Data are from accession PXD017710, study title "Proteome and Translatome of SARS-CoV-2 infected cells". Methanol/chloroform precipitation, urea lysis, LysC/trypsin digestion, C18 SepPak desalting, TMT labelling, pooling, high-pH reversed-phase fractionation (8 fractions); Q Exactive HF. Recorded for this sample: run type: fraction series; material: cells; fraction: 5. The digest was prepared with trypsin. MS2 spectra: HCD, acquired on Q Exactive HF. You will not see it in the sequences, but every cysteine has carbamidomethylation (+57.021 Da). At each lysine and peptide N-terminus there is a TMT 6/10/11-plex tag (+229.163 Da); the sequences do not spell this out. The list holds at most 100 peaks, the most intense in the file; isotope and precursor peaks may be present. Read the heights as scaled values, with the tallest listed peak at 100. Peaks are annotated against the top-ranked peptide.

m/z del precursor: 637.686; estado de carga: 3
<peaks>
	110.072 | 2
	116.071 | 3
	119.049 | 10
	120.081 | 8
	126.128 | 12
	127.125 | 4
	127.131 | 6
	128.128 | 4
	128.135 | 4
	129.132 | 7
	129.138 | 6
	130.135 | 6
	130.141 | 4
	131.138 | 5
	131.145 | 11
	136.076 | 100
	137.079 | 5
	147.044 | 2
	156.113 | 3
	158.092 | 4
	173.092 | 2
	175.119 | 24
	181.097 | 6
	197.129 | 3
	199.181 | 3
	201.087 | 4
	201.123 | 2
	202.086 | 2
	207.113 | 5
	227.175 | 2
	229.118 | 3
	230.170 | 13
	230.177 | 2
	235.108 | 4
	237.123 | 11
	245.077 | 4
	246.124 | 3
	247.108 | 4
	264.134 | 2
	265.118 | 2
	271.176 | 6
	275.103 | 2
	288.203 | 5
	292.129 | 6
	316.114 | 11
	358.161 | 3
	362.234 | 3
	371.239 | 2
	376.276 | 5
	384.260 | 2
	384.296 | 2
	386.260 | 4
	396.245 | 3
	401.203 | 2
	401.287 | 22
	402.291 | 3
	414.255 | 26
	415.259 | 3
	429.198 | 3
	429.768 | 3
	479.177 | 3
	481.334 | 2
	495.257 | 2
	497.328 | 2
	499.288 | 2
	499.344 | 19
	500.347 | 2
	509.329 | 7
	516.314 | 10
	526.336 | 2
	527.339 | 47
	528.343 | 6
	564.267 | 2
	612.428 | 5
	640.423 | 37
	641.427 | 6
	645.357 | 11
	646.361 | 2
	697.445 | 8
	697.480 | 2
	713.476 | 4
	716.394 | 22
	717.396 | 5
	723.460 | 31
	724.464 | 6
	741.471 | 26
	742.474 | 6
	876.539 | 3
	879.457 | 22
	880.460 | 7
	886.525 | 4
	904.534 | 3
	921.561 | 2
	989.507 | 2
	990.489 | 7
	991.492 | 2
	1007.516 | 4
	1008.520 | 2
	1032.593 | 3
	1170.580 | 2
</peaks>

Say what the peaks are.
y1 175.119 | y2 288.203 | y3 401.287 | y4 516.314 | y5 645.357 | y6 716.394 | y7 879.457 | y8 1007.516 | y9 1170.580 | b2 414.255 | b3 527.339 | b4 640.423 | b5 741.471 | b6 904.534 | b7 1032.593 | y1-NH3 158.092 | y2-NH3 271.176 | y3-NH3 384.260 | y4-NH3 499.288 | y8-H2O 989.507 | y8-NH3 990.489 | y8-H2O²⁺ 495.257 | b2-H2O 396.245 | b3-H2O 509.329 | b5-H2O 723.460 | b6-H2O 886.525 | a2 386.260 | a3 499.344 | a4 612.428 | a5 713.476 | a6 876.539 | internal AE-CO 173.092 | internal IL-CO 199.181 | internal AE 201.087 | internal SI 201.123 | internal YA-CO 207.113 | internal IL 227.175 | internal DL 229.118 | internal YA 235.108 | internal TY-CO 237.123 | internal ED 245.077 | internal TY-H2O 247.108 | internal YQ-CO 264.134 | internal TY 265.118 | internal YQ 292.129 | internal AED 316.114 | internal EDL 358.161 | internal AEDL 429.198 | internal YAED 479.177 | Y immonium 136.076 | intact tag 230.170 | reporter ion 126.128 | reporter ion 127.125 | reporter ion 127.131 | reporter ion 128.128 | reporter ion 128.135 | reporter ion 129.132 | reporter ion 129.138 | reporter ion 130.135 | reporter ion 130.141 | reporter ion 131.138 | reporter ion 131.145 | Y immonium+i 137.079 | y3+i 402.291 | b2+i 415.259 | a3+i 500.347 | b3+i 528.343 | b4+i 641.427 | y5+i 646.361 | y6+i 717.396 | b5-H2O+i 724.464 | b5+i 742.474 | y7+i 880.460 | y8-NH3+i 991.492 | y8+i 1008.520

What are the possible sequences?
  PSILTYQYAEDLIR (99%)

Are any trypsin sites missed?
Missed sites: 0.

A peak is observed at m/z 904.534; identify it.
It is b6 at m/z 904.534: the first 6 residues (PSILTY), charge 1+.

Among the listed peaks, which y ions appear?
y1, y2, y3, y4, y5, y6, y7, y8 and y9.